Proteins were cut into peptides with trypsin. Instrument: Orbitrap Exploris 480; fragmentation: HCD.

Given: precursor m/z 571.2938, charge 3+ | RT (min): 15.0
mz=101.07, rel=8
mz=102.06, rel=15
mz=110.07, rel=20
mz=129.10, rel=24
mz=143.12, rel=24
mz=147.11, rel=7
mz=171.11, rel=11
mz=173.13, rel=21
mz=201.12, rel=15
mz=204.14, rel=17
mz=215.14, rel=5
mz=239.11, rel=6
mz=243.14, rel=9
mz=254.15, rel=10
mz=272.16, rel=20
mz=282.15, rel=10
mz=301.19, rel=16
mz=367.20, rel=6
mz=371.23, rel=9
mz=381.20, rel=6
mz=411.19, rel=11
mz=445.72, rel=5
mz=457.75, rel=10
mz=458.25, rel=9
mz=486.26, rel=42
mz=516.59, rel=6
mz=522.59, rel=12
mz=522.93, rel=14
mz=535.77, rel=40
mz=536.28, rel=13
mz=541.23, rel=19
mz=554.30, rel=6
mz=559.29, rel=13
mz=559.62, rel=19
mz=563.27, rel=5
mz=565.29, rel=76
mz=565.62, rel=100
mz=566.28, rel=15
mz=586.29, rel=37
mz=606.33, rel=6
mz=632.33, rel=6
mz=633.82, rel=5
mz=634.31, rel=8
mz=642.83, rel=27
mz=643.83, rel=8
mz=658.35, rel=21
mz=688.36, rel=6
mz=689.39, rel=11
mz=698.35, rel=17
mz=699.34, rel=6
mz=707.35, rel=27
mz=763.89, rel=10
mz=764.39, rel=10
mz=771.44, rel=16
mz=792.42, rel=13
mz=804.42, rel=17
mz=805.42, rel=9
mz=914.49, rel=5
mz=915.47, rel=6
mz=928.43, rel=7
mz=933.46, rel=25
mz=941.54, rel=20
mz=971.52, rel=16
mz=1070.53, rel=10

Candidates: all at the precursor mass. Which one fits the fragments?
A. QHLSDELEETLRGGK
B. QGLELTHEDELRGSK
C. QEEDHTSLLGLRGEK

Answer: B
Ion types: b and y; matched: 4 for A, 11 for B and 2 for C.

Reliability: 99%
Assigned peaks: 101.07: a1, 102.06: immonium E, 110.07: immonium H, 129.10: y1-H2O, 143.12: GL-CO internal, 147.11: y1, 171.11: GL internal, 215.14: LT internal, 239.11: TH internal, 243.14: LE internal, 272.16: y5-NH3^2, 282.15: b3-NH3, 381.20: b7-H2O^2, 411.19: b4-NH3, 445.72: b8-H2O^2, 535.77: y9^2, 565.29: p-H2O^3, 565.62: p-NH3^3, 586.29: y10^2, 633.82: y11-H2O^2, 634.31: y11-NH3^2, 642.83: y11^2, 689.39: y6, 698.35: y12-H2O^2, 707.35: y12^2, 763.89: y13^2, 764.39: y13^2 isotope, 792.42: y14^2, 804.42: y7, 933.46: y8, 1070.53: y9
Probably co-isolated: TVAVIGASAAPGK (2+, m/z 571.34): 201.12: b2, 204.14: y2, 301.19: y3, 371.23: b4, 658.35: y8, 771.44: y9, 941.54: y11